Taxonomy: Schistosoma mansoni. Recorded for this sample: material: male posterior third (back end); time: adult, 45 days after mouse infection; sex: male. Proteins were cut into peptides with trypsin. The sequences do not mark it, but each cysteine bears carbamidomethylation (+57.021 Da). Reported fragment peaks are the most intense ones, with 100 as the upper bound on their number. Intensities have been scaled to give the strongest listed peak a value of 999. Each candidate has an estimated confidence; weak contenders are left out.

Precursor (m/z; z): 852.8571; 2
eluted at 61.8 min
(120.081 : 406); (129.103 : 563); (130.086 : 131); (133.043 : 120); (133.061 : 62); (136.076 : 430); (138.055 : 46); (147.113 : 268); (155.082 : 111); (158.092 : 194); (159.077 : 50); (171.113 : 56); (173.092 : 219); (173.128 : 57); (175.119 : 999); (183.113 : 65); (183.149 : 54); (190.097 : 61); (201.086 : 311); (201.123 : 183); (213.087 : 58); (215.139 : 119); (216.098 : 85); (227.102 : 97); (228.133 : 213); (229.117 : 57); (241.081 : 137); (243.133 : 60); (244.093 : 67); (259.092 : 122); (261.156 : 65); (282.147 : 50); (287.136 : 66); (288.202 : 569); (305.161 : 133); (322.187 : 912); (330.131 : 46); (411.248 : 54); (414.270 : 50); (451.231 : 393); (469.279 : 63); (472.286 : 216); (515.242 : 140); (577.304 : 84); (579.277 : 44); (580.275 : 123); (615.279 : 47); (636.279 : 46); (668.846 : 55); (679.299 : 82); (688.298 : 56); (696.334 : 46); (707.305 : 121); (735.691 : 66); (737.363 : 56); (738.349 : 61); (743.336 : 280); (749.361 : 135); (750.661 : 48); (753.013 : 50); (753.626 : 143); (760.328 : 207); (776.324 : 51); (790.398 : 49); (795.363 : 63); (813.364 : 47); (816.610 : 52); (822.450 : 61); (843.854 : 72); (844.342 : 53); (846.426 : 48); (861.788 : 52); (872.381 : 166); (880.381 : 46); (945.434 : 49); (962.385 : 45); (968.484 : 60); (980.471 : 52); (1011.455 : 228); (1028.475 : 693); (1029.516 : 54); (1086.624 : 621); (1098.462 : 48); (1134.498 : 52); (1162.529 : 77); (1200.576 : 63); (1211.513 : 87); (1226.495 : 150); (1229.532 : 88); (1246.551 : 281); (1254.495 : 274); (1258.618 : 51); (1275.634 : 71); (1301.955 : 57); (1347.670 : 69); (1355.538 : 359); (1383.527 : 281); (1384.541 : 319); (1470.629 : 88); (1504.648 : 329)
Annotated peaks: 175.12 -> y1, 322.19 -> y2, 451.23 -> y3, 580.28 -> y4, 743.34 -> y5, 872.38 -> y6, 1028.48 -> y7, 1246.55 -> y8, 688.30 -> y9 2+, 1504.65 -> y10, 201.09 -> b2, 330.13 -> b3, 962.39 -> b7, 1254.50 -> b9, 1383.53 -> b10, 158.09 -> y1-NH3, 305.16 -> y2-NH3, 1011.46 -> y7-NH3, 1229.53 -> y8-NH3, 679.30 -> y9-H2O 2+, 173.09 -> a2, 1226.50 -> a9, 1355.54 -> a10, 843.85 -> parent-H2O 2+, 844.34 -> parent-NH3 2+, 241.08 -> internal EE-H2O, 259.09 -> internal EE, 120.08 -> immonium F, 136.08 -> immonium Y, 1384.54 -> b10 iso1
Top candidate: AEEEW(diox)REYEEFR (0.90)
PTMs: dioxidation on W5; Molecular formula: C74H101N19O28; Calculated mass: 1703.7063 Da; Matched intensity: 54%; Backbone bonds with an ion: 10 of 11; Neutral mass: 1703.700 Da